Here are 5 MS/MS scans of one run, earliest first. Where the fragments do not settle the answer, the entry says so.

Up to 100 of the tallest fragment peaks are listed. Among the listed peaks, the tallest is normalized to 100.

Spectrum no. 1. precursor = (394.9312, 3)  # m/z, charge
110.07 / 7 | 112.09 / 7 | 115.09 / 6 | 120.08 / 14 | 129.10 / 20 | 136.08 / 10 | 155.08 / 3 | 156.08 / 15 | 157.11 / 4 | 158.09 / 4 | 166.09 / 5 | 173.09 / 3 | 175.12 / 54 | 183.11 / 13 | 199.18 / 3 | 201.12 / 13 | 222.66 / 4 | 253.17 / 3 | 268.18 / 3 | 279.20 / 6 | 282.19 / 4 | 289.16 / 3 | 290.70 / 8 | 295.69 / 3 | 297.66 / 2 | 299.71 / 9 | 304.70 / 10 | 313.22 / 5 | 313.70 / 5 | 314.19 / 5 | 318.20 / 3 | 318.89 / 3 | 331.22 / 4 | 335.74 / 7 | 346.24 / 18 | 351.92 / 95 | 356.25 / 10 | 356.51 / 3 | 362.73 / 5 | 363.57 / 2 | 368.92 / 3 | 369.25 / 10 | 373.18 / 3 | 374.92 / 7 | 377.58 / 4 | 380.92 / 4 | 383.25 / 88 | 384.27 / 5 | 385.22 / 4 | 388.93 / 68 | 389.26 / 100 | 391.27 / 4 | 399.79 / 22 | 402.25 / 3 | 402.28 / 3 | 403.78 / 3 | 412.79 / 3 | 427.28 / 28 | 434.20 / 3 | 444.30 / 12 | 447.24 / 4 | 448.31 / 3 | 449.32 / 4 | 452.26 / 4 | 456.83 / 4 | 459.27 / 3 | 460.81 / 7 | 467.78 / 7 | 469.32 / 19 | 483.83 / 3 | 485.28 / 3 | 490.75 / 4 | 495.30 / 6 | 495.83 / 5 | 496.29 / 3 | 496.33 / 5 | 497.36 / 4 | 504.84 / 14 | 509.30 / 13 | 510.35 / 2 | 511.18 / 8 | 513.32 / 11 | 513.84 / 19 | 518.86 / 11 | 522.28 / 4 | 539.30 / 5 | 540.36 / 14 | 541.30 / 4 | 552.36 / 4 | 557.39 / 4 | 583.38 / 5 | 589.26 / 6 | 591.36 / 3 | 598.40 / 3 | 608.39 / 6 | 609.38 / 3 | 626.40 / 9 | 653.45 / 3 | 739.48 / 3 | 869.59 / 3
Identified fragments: 175.12 (y1), 331.22 (y2), 444.30 (y3), 222.66 (y3^2+), 557.39 (y4), 279.20 (y4^2+), 335.74 (y5^2+), 399.79 (y6^2+), 318.89 (y7^3+), 351.92 (y8^3+), 385.22 (b3), 513.32 (b4), 626.40 (b5), 313.70 (b5^2+), 739.48 (b6), 504.84 (b8^2+), 157.11 (y1-H2O), 158.09 (y1-NH3), 314.19 (y2-NH3), 427.28 (y3-NH3), 540.36 (y4-NH3), 653.45 (y5-NH3), 391.27 (y6-NH3^2+), 469.32 (y7-NH3^2+), 518.86 (y8-NH3^2+), 495.30 (b4-H2O), 496.29 (b4-NH3), 608.39 (b5-H2O), 304.70 (b5-H2O^2+), 495.83 (b8-H2O^2+), 496.33 (b8-NH3^2+), 201.12 (a2), 598.40 (a5), 388.93 (precursor-H2O^3+), 389.26 (precursor-NH3^3+), 384.27 (internal-VRK), 497.36 (internal-VRKL), 112.09 (immonium R-NH3)
Suggested sequence: EVRKLIIRR
Est. probability: 50%
Runners-up: EVRKLILRR, probability 50%

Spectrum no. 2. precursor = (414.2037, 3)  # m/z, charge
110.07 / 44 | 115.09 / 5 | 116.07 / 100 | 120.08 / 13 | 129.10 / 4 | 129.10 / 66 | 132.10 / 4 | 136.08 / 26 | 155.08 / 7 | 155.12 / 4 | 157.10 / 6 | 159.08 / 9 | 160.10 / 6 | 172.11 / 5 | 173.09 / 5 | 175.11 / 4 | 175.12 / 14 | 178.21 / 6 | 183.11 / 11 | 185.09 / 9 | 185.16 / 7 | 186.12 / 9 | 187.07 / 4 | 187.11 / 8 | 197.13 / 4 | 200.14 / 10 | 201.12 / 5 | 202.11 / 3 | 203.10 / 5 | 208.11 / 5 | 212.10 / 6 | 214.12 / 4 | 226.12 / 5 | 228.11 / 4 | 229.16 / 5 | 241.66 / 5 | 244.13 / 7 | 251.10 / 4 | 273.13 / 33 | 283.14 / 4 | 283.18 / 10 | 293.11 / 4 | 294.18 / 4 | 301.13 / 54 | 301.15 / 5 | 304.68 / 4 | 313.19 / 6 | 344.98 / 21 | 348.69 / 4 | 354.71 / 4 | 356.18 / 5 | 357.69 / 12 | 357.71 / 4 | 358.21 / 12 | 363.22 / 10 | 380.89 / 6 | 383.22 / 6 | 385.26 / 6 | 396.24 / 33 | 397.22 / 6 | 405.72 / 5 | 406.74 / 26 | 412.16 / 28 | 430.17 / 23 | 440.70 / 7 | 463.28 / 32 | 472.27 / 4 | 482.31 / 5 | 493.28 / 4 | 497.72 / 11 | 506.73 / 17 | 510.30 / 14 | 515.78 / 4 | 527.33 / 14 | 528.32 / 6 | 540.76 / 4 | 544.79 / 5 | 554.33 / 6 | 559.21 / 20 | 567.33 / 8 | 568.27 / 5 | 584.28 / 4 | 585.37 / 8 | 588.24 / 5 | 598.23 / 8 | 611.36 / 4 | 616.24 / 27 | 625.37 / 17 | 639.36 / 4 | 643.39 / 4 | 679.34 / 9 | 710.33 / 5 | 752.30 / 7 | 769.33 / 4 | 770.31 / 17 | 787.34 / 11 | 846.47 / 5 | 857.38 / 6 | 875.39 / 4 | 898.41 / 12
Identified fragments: 116.07 (y1), 229.16 (y2), 528.32 (y5), 625.37 (y6), 313.19 (y6^2+), 301.13 (b2), 430.17 (b3), 559.21 (b4), 616.24 (b5), 770.31 (b7), 898.41 (b8), 506.73 (b9^2+), 304.68 (y6-NH3^2+), 412.16 (b3-H2O), 598.23 (b5-H2O), 752.30 (b7-H2O), 440.70 (b8-H2O^2+), 497.72 (b9-H2O^2+), 273.13 (a2), 588.24 (a5), 155.08 (internal-GP), 159.08 (internal-EG-CO), 186.12 (internal-GK), 187.07 (internal-EG), 212.10 (internal-GPG), 283.18 (internal-PGK), 293.11 (internal-YE), 397.22 (internal-PGKN), 510.30 (internal-PGKNL), 110.07 (immonium H), 136.08 (immonium Y)
Suggested sequence: HYEEGPGKNLP
Est. probability: 99%
Runners-up: none close
Formula: C55H81N15O18
Stretches of unproven order: H1-Y2

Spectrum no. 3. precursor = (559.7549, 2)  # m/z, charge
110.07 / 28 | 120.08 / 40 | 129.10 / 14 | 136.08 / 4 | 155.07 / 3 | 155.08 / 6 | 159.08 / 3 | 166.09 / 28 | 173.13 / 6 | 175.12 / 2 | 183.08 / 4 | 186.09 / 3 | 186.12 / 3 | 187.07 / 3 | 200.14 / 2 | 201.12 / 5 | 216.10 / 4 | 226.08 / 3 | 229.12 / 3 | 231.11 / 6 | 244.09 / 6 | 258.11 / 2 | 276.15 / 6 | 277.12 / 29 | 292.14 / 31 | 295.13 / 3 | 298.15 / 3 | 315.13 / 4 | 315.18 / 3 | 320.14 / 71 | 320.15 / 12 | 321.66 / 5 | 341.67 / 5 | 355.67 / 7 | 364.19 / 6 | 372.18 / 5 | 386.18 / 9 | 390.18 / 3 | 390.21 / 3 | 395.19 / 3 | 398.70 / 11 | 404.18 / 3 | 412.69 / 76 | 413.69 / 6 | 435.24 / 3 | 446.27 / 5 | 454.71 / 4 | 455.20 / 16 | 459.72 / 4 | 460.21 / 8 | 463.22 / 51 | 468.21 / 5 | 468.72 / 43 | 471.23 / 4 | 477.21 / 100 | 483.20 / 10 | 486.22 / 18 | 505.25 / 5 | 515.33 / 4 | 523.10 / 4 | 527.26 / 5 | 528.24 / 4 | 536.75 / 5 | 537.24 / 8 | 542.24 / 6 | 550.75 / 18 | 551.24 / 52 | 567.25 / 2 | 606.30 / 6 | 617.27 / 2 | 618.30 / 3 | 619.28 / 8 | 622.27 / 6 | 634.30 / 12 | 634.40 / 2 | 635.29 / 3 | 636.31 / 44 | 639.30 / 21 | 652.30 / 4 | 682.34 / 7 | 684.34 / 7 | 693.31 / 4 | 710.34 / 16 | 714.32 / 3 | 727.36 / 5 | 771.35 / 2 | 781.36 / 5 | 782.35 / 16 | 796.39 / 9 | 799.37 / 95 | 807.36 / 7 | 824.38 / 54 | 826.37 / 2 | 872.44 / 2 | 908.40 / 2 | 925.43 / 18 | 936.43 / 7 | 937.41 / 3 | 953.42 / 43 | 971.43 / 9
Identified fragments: 166.09 (y1), 295.13 (y2), 636.31 (y5), 799.37 (y6), 936.43 (y7), 468.72 (y7^2+), 183.08 (b2), 320.14 (b3), 483.20 (b4), 639.30 (b5), 320.15 (b5^2+), 710.34 (b6), 355.67 (b6^2+), 824.38 (b7), 412.69 (b7^2+), 953.42 (b8), 477.21 (b8^2+), 277.12 (y2-H2O), 618.30 (y5-H2O), 619.28 (y5-NH3), 781.36 (y6-H2O), 782.35 (y6-NH3), 459.72 (y7-H2O^2+), 460.21 (y7-NH3^2+), 622.27 (b5-NH3), 693.31 (b6-NH3), 807.36 (b7-NH3), 404.18 (b7-NH3^2+), 468.21 (b8-H2O^2+), 155.08 (a2), 292.14 (a3), 455.20 (a4), 682.34 (a6), 796.39 (a7), 925.43 (a8), 550.75 (precursor-H2O^2+), 551.24 (precursor-NH3^2+), 186.09 (internal-AN), 216.10 (internal-NE-CO), 226.08 (internal-NE-H2O), 244.09 (internal-NE), 315.13 (internal-ANE), 471.23 (internal-RANE), 505.25 (internal-YRAN), 110.07 (immonium H), 120.08 (immonium F), 136.08 (immonium Y)
Suggested sequence: [Gln->pyro-Glu]-QAHYRANEF
Est. probability: 99%
Runners-up: none close
Formula: C50H67N15O15
Stretches of unproven order: Q1-A2

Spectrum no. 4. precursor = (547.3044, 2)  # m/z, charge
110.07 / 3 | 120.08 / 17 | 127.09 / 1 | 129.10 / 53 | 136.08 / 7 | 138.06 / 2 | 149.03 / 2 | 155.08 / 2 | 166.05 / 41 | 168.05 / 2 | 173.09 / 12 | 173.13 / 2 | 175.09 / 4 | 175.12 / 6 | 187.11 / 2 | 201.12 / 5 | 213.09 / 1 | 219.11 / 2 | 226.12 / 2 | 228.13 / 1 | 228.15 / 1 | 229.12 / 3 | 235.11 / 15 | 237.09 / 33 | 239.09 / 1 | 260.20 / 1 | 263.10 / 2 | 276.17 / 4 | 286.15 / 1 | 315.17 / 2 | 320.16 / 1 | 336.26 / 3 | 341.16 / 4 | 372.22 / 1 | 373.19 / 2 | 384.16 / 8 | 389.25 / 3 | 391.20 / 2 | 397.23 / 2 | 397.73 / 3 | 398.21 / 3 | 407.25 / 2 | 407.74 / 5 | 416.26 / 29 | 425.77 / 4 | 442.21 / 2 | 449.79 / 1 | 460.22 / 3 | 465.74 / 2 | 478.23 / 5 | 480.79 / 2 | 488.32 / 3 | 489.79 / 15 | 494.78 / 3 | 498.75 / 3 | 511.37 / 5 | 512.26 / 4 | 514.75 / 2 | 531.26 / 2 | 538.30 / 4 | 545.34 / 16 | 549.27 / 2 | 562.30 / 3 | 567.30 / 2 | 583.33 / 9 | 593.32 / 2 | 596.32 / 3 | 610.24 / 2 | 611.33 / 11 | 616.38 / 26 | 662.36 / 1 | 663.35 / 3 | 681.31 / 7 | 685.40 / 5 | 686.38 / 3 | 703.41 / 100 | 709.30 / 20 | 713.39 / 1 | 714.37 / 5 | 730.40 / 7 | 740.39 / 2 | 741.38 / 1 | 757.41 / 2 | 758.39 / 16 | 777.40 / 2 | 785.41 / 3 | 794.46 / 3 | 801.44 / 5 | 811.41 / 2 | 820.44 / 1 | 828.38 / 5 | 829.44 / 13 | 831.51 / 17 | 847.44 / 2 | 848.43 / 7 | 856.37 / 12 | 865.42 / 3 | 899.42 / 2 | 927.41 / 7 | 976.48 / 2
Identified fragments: 175.12 (y1), 389.25 (y3), 488.32 (y4), 545.34 (y5), 616.38 (y6), 703.41 (y7), 831.51 (y8), 416.26 (y8^2+), 489.79 (y9^2+), 263.10 (b2), 391.20 (b3), 478.23 (b4), 549.27 (b5), 372.22 (y3-NH3), 685.40 (y7-H2O), 686.38 (y7-NH3), 407.25 (y8-H2O^2+), 407.74 (y8-NH3^2+), 480.79 (y9-H2O^2+), 373.19 (b3-H2O), 460.22 (b4-H2O), 531.26 (b5-H2O), 235.11 (a2), 538.30 (precursor-H2O^2+), 173.13 (internal-VT-CO), 201.12 (internal-VT), 228.13 (internal-AGV), 276.17 (internal-FK), 315.17 (internal-SAGV), 120.08 (immonium F)
Suggested sequence: DFKSAGVTLR
Est. probability: 99%
Runners-up: none close
Formula: C48H80N14O15
Stretches of unproven order: T8-L9

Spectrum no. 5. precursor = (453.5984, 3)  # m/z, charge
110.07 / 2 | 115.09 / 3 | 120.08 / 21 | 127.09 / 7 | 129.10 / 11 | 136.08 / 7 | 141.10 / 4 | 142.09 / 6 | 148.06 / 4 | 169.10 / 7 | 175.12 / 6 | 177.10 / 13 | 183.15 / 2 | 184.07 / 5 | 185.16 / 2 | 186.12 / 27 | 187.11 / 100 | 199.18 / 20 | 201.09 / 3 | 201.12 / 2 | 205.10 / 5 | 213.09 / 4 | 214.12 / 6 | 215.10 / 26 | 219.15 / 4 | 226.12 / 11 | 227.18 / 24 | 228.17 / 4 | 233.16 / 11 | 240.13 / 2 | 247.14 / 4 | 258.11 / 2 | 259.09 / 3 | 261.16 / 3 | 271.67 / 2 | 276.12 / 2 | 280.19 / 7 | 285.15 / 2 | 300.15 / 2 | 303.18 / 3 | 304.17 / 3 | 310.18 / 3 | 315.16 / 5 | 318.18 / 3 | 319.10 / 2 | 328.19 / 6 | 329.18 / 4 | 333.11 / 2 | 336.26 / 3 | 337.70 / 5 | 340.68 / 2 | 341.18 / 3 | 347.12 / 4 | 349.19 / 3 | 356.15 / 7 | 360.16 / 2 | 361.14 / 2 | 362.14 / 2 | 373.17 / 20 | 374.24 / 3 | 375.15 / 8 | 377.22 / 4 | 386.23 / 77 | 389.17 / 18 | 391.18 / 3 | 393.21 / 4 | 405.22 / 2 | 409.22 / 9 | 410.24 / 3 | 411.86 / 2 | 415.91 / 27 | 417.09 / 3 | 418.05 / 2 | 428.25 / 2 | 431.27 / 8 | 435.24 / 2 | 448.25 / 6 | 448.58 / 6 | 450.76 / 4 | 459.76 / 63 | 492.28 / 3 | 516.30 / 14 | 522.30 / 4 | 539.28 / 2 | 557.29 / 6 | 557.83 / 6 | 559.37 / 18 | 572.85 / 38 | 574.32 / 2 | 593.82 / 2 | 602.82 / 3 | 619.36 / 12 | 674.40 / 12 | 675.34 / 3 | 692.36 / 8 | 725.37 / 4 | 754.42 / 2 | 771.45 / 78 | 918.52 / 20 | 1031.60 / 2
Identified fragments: 175.12 (y1), 303.18 (y2), 431.27 (y3), 559.37 (y4), 280.19 (y4^2+), 674.40 (y5), 337.70 (y5^2+), 771.45 (y6), 386.23 (y6^2+), 918.52 (y7), 459.76 (y7^2+), 1031.60 (y8), 516.30 (y8^2+), 572.85 (y9^2+), 215.10 (b2), 328.19 (b3), 271.67 (y4-NH3^2+), 754.42 (y6-NH3), 377.22 (y6-H2O^2+), 450.76 (y7-H2O^2+), 187.11 (a2), 199.18 (internal-LL-CO), 213.09 (internal-PD), 227.18 (internal-LL), 233.16 (internal-LF-CO), 261.16 (internal-LF), 341.18 (internal-PDK), 360.16 (internal-FPD), 374.24 (internal-LLF), 120.08 (immonium F)
Suggested sequence: DVLLFPDKKQR
Est. probability: 99%
Runners-up: none close
Formula: C62H103N17O17
Stretches of unproven order: D1-V2

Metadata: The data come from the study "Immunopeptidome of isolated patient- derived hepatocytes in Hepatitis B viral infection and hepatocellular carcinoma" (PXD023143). The biological material was derived from Homo sapiens. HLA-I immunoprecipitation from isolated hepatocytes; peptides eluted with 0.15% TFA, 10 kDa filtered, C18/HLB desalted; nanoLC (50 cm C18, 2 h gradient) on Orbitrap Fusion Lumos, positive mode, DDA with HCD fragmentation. Enzyme field: none; sample not digested. Note that the data were acquired on Orbitrap Fusion Lumos with HCD fragmentation.